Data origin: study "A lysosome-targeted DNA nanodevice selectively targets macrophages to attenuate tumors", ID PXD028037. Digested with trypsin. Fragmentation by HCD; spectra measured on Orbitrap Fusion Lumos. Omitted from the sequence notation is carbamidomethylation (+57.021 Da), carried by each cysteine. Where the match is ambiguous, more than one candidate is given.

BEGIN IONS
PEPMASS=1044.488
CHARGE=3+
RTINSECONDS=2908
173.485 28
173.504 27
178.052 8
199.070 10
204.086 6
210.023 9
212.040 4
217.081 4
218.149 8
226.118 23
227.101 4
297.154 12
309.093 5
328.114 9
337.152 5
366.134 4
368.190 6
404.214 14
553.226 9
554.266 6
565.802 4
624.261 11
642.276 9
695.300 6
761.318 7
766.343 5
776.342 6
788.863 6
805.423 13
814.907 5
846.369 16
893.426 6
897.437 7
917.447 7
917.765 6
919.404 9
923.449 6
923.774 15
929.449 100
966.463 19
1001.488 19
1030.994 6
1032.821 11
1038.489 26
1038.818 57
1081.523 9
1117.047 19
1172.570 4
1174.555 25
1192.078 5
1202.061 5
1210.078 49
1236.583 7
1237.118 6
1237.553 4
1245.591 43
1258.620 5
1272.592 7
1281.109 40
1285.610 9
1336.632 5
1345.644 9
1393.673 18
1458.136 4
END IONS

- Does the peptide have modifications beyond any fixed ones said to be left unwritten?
  Modifications to report: none.

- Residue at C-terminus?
  Lysine [K].

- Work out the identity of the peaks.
  218.149 (y2); 404.214 (y4); 776.342 (y8); 1001.488 (y10); 1258.620 (y12); 966.463 (y18++); 1030.994 (y19++); 1081.523 (y20++); 1117.047 (y21++); 1174.555 (y22++); 1210.078 (y23++); 1245.591 (y24++); 1281.109 (y25++); 1393.673 (y27++); 929.449 (y27+++); 217.081 (b2); 642.276 (b6); 1236.583 (y24-H2O++); 1272.592 (y25-NH3++); 1336.632 (y26-NH3++); 199.070 (b2-H2O); 328.114 (b3-H2O); 553.226 (b5-H2O); 624.261 (b6-H2O); 695.300 (b7-H2O); 766.343 (b8-H2O); 1038.489 (precursor-H2O+++); 1038.818 (precursor-NH3+++); 226.118 (internal-PQ); 227.101 (internal-EP); 297.154 (internal-PQA); 368.190 (internal-PQAA)

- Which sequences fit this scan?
  ESEPQAAADATEVKESTEEKPKDAADGEAK
Reliability: high